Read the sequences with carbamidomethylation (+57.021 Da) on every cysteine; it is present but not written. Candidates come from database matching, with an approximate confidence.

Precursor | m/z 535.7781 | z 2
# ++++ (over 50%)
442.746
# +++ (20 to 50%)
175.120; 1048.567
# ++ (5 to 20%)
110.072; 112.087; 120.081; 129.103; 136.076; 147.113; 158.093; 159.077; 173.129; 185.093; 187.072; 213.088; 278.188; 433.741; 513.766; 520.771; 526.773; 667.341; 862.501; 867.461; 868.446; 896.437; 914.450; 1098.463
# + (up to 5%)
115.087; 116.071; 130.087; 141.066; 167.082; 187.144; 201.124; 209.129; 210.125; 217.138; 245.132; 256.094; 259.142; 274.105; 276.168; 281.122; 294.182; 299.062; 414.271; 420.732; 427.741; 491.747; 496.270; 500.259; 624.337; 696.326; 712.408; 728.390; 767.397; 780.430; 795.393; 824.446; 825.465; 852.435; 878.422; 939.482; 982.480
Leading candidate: unassigned

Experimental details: The sample material stems from Homo sapiens. Digestion of the proteins employed trypsin. For these measurements the instrument was Q Exactive HF.